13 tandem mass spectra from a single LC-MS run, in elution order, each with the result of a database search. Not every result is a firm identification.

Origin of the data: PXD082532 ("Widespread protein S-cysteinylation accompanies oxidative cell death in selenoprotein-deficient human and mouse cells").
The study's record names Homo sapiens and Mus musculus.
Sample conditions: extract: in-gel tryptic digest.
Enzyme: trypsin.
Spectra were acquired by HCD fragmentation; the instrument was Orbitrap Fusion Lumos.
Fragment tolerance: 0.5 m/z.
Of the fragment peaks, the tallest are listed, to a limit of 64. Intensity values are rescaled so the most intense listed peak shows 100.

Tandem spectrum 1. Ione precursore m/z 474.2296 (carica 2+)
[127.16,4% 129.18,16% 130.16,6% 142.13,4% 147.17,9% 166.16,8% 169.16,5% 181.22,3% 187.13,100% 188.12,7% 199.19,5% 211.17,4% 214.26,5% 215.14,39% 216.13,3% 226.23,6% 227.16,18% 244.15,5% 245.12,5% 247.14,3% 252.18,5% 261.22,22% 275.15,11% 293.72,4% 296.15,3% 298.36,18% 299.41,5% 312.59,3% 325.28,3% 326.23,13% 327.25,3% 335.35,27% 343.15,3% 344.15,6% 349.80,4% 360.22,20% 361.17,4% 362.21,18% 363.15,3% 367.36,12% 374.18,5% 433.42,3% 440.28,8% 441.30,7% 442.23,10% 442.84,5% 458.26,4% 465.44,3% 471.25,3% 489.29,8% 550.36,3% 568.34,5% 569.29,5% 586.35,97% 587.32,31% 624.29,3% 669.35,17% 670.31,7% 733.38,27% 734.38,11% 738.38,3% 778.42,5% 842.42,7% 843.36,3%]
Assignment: DVM[+15.9949]PEVNK, probable, 95%
Mods: oxidation on M3
Intensity explained: 65%
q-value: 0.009
Protein's organism: Homo sapiens
Measured neutral mass: 946.445 Da
Stretches of unproven order: D1-V2
Peak assignments: 147.17 (y1), 261.22 (y2), 360.22 (y3), 489.29 (y4), 586.35 (y5), 293.72 (y5^2+), 733.38 (y6), 367.36 (y6^2+), 215.14 (b2), 362.21 (b3), 129.18 (y1-H2O), 244.15 (y2-NH3), 471.25 (y4-H2O), 568.34 (y5-H2O), 569.29 (y5-NH3), 344.15 (b3-H2O), 669.35 (b6-H2O), 187.13 (a2), 361.17 (y3 13C), 363.15 (b3 13C), 587.32 (y5 13C), 670.31 (b6-H2O 13C), 734.38 (y6 13C)

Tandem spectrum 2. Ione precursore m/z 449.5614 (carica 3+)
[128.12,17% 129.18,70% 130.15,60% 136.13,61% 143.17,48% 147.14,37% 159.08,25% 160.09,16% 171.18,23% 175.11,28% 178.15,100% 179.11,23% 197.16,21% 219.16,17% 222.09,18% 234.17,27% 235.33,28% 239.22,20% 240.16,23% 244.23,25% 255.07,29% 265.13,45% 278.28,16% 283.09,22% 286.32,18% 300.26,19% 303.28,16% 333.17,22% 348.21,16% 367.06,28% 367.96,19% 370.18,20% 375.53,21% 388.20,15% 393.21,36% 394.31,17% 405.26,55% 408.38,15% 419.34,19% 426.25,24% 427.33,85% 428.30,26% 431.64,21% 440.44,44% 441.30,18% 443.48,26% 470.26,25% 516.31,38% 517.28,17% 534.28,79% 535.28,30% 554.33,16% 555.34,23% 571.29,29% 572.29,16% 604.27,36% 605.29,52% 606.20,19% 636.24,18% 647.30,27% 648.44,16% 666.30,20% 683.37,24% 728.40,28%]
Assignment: QKWEQIEGNSK, confident, 99%
Mods: none
Intensity explained: 25%
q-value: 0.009
Measured neutral mass: 1345.662 Da
Stretches of unproven order: Q1-Q5
Peak assignments: 147.14 (y1), 234.17 (y2), 348.21 (y3), 405.26 (y4), 534.28 (y5), 647.30 (y6), 239.22 (b2-H2O), 240.16 (b2-NH3), 426.25 (b3-NH3), 554.33 (b4-H2O), 129.18 (b2^2+ or y1-H2O), 388.20 (y7^2+ or y4-NH3), 159.08 (Imm-W), 535.28 (y5 13C)

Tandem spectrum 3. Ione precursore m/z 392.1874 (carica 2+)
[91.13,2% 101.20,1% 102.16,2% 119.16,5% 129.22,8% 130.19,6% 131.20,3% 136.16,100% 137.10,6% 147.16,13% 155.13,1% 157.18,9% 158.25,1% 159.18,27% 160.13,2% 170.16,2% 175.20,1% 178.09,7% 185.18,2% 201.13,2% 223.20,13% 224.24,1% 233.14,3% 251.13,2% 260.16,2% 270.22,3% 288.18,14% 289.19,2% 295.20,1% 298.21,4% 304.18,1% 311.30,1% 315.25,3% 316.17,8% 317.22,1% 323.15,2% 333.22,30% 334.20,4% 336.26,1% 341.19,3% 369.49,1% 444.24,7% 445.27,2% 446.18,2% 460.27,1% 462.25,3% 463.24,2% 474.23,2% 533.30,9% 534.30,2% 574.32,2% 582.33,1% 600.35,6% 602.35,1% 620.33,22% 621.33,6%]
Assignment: unassigned
Measured neutral mass: 782.360 Da

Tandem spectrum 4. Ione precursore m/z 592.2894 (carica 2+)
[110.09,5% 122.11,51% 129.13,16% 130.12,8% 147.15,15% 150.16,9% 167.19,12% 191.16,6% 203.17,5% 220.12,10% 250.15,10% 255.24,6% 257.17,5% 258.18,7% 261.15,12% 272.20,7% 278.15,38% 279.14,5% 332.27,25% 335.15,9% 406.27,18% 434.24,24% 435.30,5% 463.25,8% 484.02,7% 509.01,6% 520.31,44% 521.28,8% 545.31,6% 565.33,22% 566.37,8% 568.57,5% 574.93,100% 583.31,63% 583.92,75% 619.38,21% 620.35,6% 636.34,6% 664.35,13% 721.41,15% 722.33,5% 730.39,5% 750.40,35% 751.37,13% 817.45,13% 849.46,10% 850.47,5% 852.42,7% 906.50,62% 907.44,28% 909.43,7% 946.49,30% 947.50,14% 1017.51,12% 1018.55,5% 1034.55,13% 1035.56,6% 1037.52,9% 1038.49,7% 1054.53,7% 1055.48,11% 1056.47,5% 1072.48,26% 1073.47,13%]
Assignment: unknown
Measured neutral mass: 1182.564 Da

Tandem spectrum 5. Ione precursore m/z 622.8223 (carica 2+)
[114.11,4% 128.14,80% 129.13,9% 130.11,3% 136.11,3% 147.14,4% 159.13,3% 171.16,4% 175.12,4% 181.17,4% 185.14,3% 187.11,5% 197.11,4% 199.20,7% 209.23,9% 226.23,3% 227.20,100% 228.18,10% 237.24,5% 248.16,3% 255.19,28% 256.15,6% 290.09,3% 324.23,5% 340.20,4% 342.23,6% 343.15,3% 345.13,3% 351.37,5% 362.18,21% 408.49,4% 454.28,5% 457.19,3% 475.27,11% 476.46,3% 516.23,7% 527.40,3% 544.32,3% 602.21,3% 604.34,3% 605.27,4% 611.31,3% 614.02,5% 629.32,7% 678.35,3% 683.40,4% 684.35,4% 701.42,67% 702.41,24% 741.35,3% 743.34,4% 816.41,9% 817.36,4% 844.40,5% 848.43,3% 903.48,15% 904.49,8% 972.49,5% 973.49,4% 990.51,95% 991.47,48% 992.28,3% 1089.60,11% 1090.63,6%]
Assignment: LIDPSDEQSLK, likely, 65%
Measured neutral mass: 1243.630 Da
Peak assignments: 147.14 (y1), 475.27 (y4), 604.34 (y5), 903.48 (y8), 227.20 (b2), 342.23 (b3), 209.23 (b2-H2O), 324.23 (b3-H2O), 199.20 (a2), 476.46 (y4 13C), 904.49 (y8 13C)

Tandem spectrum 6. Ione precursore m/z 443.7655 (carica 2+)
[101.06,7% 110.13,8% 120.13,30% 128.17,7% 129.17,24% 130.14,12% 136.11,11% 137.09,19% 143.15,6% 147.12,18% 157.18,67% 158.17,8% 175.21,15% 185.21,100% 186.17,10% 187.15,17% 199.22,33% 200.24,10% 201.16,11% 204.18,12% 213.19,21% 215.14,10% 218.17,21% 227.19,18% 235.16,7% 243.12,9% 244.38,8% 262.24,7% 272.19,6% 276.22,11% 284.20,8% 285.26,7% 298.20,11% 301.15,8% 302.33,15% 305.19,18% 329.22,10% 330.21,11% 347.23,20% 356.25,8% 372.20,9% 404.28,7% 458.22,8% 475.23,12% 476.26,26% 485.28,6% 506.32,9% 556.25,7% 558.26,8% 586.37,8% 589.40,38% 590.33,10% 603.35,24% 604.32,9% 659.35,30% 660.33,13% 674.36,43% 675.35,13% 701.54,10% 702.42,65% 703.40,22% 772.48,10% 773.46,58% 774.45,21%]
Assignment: IALLEEAK, confident, 98%
Mods: none
Intensity explained: 48%
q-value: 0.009
Measured neutral mass: 885.516 Da
Stretches of unproven order: none
Peak assignments: 147.12 (y1), 218.17 (y2), 347.23 (y3), 476.26 (y4), 589.40 (y5), 702.42 (y6), 773.46 (y7), 185.21 (b2), 298.20 (b3), 129.17 (y1-H2O), 201.16 (y2-NH3), 329.22 (y3-H2O), 330.21 (y3-NH3), 458.22 (y4-H2O), 157.18 (a2), 590.33 (y5 13C), 703.40 (y6 13C), 774.45 (y7 13C)

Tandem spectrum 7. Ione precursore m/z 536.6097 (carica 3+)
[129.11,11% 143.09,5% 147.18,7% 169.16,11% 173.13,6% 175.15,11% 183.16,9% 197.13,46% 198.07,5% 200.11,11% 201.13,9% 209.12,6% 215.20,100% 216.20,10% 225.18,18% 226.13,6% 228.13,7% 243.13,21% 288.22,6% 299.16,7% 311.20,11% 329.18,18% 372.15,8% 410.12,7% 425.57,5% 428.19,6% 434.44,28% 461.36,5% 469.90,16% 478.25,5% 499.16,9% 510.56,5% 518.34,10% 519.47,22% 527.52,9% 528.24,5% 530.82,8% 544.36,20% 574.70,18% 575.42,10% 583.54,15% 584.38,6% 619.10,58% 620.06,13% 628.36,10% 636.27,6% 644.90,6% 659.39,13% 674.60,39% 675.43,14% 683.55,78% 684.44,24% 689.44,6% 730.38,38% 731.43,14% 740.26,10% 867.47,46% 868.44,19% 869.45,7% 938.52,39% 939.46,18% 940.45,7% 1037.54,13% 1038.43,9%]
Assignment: unassigned
Measured neutral mass: 1606.807 Da

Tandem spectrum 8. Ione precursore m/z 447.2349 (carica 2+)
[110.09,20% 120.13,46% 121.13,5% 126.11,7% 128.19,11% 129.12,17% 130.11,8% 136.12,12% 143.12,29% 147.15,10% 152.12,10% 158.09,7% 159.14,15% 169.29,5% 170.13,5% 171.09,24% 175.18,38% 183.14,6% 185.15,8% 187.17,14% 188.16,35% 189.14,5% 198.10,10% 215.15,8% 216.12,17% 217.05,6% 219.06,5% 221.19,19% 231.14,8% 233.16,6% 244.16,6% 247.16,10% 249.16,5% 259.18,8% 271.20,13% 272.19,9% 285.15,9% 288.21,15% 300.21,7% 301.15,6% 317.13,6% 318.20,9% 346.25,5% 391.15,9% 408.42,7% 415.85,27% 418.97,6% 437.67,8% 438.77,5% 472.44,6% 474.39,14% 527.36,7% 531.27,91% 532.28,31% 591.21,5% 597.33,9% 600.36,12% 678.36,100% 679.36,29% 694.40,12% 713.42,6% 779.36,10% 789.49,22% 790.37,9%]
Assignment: NTFGWIR, probable, 95%
Mods: none
Intensity explained: 50%
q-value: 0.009
Measured neutral mass: 892.455 Da
Stretches of unproven order: none
Peak assignments: 175.18 (y1), 288.21 (y2), 474.39 (y3), 531.27 (y4), 678.36 (y5), 779.36 (y6), 216.12 (b2), 158.09 (y1-NH3), 271.20 (y2-NH3), 198.10 (b2-H2O), 346.25 (b3-NH3), 188.16 (a2), 120.13 (Imm-F), 159.14 (Imm-W), 532.28 (y4 13C), 679.36 (y5 13C)

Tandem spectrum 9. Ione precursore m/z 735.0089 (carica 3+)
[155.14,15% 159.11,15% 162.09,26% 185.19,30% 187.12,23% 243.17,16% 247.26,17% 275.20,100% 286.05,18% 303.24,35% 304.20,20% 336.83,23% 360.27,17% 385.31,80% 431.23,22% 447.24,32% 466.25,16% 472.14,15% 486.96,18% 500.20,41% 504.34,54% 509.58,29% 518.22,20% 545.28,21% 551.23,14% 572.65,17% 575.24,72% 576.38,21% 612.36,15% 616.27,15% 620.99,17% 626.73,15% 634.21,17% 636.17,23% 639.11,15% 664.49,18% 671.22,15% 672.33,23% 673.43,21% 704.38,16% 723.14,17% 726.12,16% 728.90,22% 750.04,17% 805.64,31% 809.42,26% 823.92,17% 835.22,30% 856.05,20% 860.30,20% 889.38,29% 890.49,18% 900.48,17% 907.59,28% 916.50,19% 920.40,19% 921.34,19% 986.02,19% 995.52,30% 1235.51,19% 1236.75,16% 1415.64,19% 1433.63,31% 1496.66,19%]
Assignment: none found
Measured neutral mass: 2202.005 Da

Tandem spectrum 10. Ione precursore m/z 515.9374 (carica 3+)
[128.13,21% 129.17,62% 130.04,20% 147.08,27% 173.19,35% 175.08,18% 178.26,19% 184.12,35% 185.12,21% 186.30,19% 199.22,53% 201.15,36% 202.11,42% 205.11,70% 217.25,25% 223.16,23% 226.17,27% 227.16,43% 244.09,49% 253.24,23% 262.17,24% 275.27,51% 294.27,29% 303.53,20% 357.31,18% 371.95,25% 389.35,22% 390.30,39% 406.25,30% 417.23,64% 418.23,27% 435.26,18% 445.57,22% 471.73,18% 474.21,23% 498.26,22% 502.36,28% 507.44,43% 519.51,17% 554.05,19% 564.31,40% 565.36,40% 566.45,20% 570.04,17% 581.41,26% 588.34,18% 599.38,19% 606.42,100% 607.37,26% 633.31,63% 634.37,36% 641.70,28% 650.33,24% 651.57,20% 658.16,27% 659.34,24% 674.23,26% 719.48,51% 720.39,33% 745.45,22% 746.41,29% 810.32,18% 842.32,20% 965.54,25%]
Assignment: unknown
Measured neutral mass: 1544.790 Da

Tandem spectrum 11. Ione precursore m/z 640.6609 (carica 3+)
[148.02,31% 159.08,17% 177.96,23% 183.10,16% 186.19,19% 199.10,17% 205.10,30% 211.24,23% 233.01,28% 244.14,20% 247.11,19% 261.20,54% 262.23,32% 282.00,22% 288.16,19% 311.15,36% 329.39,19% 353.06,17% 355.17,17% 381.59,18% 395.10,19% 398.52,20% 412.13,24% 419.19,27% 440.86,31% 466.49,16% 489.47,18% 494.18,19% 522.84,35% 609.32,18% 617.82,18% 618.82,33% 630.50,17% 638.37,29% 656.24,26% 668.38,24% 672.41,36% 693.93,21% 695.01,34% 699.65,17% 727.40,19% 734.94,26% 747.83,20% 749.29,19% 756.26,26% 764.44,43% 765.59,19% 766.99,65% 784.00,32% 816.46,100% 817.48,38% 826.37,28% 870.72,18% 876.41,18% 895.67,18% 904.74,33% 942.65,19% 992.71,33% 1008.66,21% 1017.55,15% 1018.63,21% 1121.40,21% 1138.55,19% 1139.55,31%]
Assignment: not identified
Measured neutral mass: 1918.961 Da

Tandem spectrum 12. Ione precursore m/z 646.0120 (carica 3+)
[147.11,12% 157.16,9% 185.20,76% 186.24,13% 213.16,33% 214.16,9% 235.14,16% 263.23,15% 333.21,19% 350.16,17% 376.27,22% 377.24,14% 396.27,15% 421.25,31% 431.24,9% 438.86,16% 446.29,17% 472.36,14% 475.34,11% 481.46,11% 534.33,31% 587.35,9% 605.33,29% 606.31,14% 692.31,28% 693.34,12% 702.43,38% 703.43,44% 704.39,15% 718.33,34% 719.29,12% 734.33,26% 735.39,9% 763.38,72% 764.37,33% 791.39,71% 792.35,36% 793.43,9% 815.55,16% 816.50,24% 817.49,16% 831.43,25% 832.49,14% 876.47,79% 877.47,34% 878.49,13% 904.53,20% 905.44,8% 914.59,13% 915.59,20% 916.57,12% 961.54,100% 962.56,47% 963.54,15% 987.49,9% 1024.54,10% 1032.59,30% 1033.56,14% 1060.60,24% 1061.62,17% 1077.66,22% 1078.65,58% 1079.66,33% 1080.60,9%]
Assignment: none found
Measured neutral mass: 1935.014 Da

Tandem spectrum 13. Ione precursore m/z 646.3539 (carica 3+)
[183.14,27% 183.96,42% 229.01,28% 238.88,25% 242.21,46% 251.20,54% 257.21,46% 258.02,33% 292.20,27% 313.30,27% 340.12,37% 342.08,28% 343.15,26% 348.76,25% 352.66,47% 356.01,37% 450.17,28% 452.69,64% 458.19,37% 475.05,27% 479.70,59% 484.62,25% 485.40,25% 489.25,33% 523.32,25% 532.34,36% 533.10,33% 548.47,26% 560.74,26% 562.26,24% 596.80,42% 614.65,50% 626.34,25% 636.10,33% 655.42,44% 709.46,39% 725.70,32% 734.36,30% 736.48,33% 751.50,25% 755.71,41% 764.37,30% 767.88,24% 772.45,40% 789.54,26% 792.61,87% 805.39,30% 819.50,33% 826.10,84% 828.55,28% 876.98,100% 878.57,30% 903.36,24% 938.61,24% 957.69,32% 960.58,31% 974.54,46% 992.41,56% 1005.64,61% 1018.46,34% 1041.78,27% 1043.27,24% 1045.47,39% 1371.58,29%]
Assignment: unknown
Measured neutral mass: 1936.040 Da